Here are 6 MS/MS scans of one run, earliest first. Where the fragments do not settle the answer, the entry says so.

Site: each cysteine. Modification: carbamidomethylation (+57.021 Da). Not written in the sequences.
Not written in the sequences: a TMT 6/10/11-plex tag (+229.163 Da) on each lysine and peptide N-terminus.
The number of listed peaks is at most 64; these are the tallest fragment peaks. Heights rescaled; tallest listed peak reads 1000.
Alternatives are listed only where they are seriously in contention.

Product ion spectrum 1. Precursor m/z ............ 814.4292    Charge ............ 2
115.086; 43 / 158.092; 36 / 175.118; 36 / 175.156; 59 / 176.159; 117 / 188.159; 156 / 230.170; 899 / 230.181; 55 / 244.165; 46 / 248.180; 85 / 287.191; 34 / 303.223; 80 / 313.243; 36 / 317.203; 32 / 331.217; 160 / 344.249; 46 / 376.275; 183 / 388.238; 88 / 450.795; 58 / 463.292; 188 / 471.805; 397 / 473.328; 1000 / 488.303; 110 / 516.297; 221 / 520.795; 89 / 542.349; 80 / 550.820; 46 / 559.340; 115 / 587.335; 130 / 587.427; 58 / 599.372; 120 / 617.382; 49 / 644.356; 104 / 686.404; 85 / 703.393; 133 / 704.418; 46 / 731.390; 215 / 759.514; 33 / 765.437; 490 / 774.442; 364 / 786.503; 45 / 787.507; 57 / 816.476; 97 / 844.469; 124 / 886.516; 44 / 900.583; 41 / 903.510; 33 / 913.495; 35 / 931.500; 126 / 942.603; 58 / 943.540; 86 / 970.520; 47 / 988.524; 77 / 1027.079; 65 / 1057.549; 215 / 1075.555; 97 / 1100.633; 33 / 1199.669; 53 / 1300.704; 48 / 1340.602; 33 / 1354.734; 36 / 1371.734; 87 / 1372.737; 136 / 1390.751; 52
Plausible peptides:
1) TGQAGSLSGS[Phospho]PK - 99%
Organism: Homo sapiens; Observed mass: 1626.844 Da
Peaks accounted for: 473.328 y2, 230.170 whole tag, 765.437 precursor-H3PO4(2+), 516.297 b3, 731.390 b6, 1057.549 b10-H3PO4, 376.275 y1, 331.217 b1, 703.393 a6, 587.335 b4, 931.500 b8, 844.469 b7, 599.372 y4-H3PO4, 559.340 a4, 488.303 a3, 644.356 b5, 816.476 a7, 388.238 b2, 943.540 y8-H3PO4, 686.404 y5-H3PO4, 542.349 y3-H3PO4, 303.223 a1, 988.524 b9, 970.520 b9-H2O, 886.516 y7-H3PO4, 913.495 b8-H2O, 903.510 a8

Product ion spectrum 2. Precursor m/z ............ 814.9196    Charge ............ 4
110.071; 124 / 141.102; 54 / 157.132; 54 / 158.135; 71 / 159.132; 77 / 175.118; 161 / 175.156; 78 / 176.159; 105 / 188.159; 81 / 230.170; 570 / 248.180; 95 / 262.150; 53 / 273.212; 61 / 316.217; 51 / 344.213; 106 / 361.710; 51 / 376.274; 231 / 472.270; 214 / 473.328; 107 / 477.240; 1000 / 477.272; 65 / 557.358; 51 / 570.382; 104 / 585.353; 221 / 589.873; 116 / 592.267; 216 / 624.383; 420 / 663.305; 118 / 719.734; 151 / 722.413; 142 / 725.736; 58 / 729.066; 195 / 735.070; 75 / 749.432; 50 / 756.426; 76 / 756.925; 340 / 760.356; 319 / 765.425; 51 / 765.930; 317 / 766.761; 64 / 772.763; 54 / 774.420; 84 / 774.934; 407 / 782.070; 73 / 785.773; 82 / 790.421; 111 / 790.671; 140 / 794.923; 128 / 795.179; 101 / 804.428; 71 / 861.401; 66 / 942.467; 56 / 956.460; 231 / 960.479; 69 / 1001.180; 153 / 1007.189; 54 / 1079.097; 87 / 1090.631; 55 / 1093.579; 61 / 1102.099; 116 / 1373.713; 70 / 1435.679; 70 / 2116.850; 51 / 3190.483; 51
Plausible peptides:
1) NQIHVKSPPREGSQGELT[Phospho]PAN[Deamidated]SQSR - 90%
Organism: Homo sapiens; Observed mass: 3255.649 Da
Peaks accounted for: 477.240 y4, 230.170 whole tag, 624.383 b7-H2O(2+), 760.356 y7, 585.353 b3, 592.267 y5, 472.270 b2, 175.118 y1, 722.413 b4, 790.671 precursor-H3PO4(4+) 13C, 110.071 imm H, 663.305 y6, 1102.099 b16(2+), 589.873 b6(2+), 790.421 precursor-H3PO4(4+), 344.213 b1, 735.070 b16(3+), 1093.579 b16-NH3(2+), 772.763 b17(3+), 262.150 y2, 557.358 a3, 316.217 a1, 361.710 b4(2+)

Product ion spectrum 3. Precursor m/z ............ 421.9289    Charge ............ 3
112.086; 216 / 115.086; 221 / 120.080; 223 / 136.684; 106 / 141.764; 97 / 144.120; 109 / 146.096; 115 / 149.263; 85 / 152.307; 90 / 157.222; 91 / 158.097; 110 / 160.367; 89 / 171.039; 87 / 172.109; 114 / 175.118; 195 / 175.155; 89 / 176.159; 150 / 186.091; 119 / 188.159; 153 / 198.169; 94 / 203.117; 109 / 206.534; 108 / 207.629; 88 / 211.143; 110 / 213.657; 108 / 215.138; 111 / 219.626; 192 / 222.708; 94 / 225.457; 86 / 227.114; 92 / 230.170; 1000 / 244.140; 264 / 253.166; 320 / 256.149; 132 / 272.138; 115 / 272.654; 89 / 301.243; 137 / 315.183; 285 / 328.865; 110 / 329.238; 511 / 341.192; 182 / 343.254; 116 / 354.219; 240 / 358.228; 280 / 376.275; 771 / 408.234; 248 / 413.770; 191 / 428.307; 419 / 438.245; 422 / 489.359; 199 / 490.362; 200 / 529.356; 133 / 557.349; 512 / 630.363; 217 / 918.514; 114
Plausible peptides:
1) VVELRPPS[Dehydrated]R - 90%
Organism: Homo sapiens; Observed mass: 1262.765 Da
Peaks accounted for: 230.170 whole tag, 557.349 b3, 329.238 b1, 438.245 y4, 428.307 b2, 244.140 y2, 354.219 y6(2+), 112.086 imm R-NH3, 175.118 y1, 219.626 y4(2+), 413.770 b5(2+), 341.192 y3, 301.243 a1, 529.356 a3, 918.514 y8-NH3, 227.114 y2-NH3

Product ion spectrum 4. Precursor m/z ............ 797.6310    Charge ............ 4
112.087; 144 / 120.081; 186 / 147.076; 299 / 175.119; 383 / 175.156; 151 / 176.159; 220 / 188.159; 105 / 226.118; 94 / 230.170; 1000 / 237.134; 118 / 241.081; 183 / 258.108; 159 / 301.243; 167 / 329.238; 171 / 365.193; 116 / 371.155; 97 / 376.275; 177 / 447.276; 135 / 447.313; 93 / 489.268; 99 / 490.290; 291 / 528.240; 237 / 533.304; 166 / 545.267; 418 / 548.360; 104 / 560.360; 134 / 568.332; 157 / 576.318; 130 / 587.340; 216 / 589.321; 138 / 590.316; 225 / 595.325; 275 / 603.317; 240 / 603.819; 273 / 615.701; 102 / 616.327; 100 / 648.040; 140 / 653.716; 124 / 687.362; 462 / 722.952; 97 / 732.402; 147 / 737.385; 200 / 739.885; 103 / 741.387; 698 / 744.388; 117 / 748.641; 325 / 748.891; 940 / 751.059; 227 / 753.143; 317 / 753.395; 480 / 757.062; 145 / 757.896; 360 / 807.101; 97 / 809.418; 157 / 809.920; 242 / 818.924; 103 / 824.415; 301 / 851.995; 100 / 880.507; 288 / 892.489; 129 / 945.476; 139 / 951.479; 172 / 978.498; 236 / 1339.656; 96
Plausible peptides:
1) VCTFSPQRVS[Phospho]PTTSPRPAS[Phospho]PVPGSER selected as M+1 - 85%
Organism: Homo sapiens; Observed mass: 3186.495 Da (M+1 peak)
Peaks accounted for: 230.170 whole tag, 741.387 y7, 687.362 b10-H3PO4(2+), 545.267 y5, 175.119 y1, 824.415 b5, 603.819 b8(2+) 13C, 809.920 y16-H3PO4(2+) 13C, 603.317 b8(2+), 528.240 y5-NH3, 978.498 y10-H3PO4, 590.316 b3, 737.385 b4, 120.081 imm F, 329.238 b1, 301.243 a1, 809.418 y16-H3PO4(2+), 112.087 imm R-NH3, 616.327 y12-H3PO4(2+), 489.268 b2, 371.155 internal PGSE

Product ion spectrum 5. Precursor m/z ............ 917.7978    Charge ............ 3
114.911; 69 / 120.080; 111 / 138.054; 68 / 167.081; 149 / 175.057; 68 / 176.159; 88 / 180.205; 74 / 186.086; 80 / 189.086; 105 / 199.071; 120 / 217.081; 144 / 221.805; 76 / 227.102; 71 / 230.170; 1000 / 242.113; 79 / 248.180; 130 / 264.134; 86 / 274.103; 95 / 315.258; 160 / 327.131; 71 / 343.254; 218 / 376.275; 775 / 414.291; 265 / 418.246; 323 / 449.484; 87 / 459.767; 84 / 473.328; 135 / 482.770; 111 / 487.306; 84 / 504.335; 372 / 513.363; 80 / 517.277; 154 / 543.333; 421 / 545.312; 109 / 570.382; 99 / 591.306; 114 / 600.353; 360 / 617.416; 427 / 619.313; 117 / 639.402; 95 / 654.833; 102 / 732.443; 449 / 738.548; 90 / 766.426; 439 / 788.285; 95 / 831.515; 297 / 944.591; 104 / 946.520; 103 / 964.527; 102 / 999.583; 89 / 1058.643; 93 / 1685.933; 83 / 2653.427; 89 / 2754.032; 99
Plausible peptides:
1) IAEGPS[Phospho]PTSEGASEANLVDLQK - 95%
Organism: Homo sapiens; Observed mass: 2750.372 Da; Peptide ends: one end was not made by the enzyme
Peaks accounted for: 230.170 whole tag, 376.275 y1, 732.443 y4, 766.426 b6-H3PO4, 617.416 y3, 543.333 b3, 504.335 y2, 600.353 b4, 831.515 y5, 414.291 b2, 343.254 b1, 315.258 a1, 217.081 internal SE, 199.071 internal SE-H2O, 189.086 internal TS, 944.591 y6, 964.527 b8-H3PO4, 274.103 internal SEG, 1058.643 y7, 487.306 y2-NH3, 186.086 internal AN

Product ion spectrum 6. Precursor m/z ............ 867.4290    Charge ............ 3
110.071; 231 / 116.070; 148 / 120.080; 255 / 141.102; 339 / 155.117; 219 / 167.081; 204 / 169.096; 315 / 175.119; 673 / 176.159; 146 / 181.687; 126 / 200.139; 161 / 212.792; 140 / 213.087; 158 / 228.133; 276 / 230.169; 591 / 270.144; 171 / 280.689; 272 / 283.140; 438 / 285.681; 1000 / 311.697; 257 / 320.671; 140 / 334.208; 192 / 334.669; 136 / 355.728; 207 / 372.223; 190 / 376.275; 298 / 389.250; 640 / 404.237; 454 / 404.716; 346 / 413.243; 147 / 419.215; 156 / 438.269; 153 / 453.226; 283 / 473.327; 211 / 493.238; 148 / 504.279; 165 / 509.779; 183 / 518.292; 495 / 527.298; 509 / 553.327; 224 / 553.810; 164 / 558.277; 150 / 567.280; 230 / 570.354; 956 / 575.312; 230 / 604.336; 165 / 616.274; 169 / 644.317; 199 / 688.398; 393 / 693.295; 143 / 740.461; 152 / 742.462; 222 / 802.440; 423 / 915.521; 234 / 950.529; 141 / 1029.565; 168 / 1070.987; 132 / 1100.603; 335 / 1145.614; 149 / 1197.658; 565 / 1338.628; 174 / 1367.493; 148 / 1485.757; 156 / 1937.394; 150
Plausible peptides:
1) TRT[Phospho]PASINAT[Phospho]PANINLADLTR selected as M+1 - 30%
2) T[Phospho]RTPAS[Phospho]IN[Deamidated]ATPANINLADLTR - 30%
3) T[Phospho]RTPASINAT[Phospho]PANINLADLTR selected as M+1 - 20%
4) TRT[Phospho]PAS[Phospho]INATPANINLADLTR selected as M+1 - 10%
Organism: Homo sapiens; Observed mass: 2599.265 Da (M+1 peak)
Peaks accounted for under the best match: 285.681 b3-H3PO4(2+), 570.354 b3-H3PO4, 175.119 y1, 389.250 y3, 230.169 whole tag, 1197.658 y11, 283.140 internal PAN, 802.440 y7, 688.398 y6, 141.102 internal PA-CO, 1100.603 y10, 169.096 internal PA, 453.226 b6-H2O(2+), 228.133 internal IN, 915.521 y8, 567.280 b8-NH3(2+), 575.312 y5, 334.208 b4-H3PO4(2+), 372.223 y3-NH3, 1029.565 y9, 504.279 y4, 200.139 internal IN-CO, 413.243 b6-H3PO4(2+), 334.669 b3(2+)

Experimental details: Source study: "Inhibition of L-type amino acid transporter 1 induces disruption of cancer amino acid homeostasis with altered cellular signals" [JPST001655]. Organism(s): Homo sapiens. Conditions of this sample: material: biliary tract cancer cells; strain: KKU-100; time: 30 min; extract: Fe(III)-IMAC phosphopeptide enrichment. Protein cleavage by trypsin. Instrument | Q Exactive.